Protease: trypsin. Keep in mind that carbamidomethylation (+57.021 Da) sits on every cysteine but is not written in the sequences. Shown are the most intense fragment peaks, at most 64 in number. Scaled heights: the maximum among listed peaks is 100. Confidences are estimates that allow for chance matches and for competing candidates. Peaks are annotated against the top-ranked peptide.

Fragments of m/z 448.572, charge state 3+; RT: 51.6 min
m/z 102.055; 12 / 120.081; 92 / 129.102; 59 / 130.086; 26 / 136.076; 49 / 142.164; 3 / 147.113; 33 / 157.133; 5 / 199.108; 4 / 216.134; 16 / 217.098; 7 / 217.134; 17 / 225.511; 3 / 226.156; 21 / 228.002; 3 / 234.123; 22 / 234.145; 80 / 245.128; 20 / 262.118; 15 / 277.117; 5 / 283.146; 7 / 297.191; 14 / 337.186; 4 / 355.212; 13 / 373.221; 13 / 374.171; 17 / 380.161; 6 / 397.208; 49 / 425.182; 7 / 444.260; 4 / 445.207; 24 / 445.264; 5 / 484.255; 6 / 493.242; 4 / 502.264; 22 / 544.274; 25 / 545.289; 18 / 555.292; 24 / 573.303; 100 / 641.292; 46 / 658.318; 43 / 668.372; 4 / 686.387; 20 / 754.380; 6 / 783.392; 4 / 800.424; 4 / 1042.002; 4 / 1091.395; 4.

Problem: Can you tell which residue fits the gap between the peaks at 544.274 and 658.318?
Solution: The gap comes to 114.044. The residue that fits is asparagine (N), residue mass 114.043.

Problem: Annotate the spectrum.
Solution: 102.055 -> immonium E | 120.081 -> immonium F | 129.102 -> y1-H2O | 130.086 -> y1-NH3 | 136.076 -> immonium Y | 147.113 -> y1 | 199.108 -> y3 2+ | 216.134 -> y2-H2O | 217.134 -> internal PF-CO | 226.156 -> b2 | 234.123 -> internal NF-CO | 234.145 -> y2 | 245.128 -> internal PF | 262.118 -> internal NF | 277.117 -> internal FE | 355.212 -> b3-H2O | 373.221 -> b3 | 374.171 -> internal PFE | 397.208 -> y3 | 425.182 -> internal NFY | 445.207 -> internal PFEA | 484.255 -> b4-H2O | 502.264 -> b4 | 544.274 -> y4 | 555.292 -> b5-H2O | 573.303 -> b5 | 641.292 -> y5-NH3 | 658.318 -> y5 | 668.372 -> b6-H2O | 686.387 -> b6 | 754.380 -> y6-NH3 | 783.392 -> b7-NH3 | 800.424 -> b7

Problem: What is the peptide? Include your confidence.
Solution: {"KPFEALNFYSK": 0.99}

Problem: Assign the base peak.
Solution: The m/z 573.303 peak is b5, meaning the first 5 residues (KPFEA), charge 1+.